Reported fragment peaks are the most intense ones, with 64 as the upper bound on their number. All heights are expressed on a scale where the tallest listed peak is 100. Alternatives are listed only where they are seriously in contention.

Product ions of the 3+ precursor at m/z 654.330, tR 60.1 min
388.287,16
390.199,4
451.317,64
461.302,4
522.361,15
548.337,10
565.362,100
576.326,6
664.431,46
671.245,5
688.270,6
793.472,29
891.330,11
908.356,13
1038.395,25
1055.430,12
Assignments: 451.317 -> y1 +K[+304.2071] | 565.362 -> y2 +N | 664.431 -> y3 +V | 793.472 -> y4 +E | 688.270 -> b6 | 908.356 -> b8 +YG | 1055.430 -> b9 +F | 548.337 -> y2-NH3 | 671.245 -> b6-NH3 | 891.330 -> b8-NH3 | 1038.395 -> b9-NH3 | 390.199 -> internal FLE
Assignment: NEGC[+57.0215]QVYGFLEVNK[+304.2071]
Match probability: 0.99
PTMs: carbamidomethylation on C4 and a TMTpro tag on K14
Formula: C80[13C]7H134N20[15N]2O27S
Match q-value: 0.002
Species: Homo sapiens
Observed mass: 1959.968 Da
Stretches of unproven order: N1-V6, Y7-G8

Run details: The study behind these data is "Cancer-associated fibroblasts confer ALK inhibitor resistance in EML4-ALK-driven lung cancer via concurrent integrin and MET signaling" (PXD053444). Sample source (organism): Homo sapiens. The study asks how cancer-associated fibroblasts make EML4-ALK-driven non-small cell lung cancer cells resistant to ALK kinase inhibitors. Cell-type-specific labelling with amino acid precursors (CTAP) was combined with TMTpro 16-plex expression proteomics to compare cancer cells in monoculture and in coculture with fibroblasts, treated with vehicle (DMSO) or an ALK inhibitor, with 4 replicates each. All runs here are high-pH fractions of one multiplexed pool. Experimental condition: run type: fraction series; extract: whole proteome (no phospho-enrichment); tmt channels: vehicle (DMSO) or ALK inhibitor (AL1), monoculture or coculture with fibroblasts, 4 replicates each; fraction: 11. The protease here was trypsin. The instrument was Q Exactive.